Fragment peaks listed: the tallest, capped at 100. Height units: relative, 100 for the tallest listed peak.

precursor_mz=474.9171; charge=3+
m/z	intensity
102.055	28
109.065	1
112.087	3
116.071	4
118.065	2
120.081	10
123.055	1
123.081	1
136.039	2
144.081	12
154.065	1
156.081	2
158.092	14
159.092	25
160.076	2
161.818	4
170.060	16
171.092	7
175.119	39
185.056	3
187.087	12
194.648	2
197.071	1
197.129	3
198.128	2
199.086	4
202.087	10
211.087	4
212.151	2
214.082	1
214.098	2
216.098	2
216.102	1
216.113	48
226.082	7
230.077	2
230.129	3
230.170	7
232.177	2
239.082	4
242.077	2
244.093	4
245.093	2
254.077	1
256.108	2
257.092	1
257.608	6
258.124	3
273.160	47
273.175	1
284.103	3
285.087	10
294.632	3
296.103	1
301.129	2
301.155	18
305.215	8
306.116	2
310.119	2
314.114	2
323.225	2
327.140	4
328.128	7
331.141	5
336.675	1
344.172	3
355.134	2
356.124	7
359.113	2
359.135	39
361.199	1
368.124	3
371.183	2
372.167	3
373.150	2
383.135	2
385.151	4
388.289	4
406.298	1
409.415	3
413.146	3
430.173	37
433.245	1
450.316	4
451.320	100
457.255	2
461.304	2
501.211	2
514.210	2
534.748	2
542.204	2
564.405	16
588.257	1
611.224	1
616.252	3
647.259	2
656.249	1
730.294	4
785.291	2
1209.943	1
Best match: (+42.01)-NLC(+57.02)WNEIK(+304.21)
Posterior probability: 95%
Could also be: n/a
Mods: acetylation on the N-terminus, carbamidomethylation on C3 and a TMTpro tag on K8
Calculated mass: 1421.7298 Da
Precursor error: -0.2 ppm
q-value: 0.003
Organism: Homo sapiens
Peak annotations: 102.055: immonium E, 159.092: immonium W, 305.215: intact tag, 413.146: b3-NH3, 430.173: b3, 451.320: y1, 564.405: y2, 588.257: a4, 616.252: b4, 730.294: b5

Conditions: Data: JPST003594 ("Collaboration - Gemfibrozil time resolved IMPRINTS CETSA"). The specimen is from Homo sapiens. Sample details: strain: PC3; fraction: 7. Proteolysis: trypsin. The measurements used Q Exactive as the mass spectrometer and HCD for fragmentation.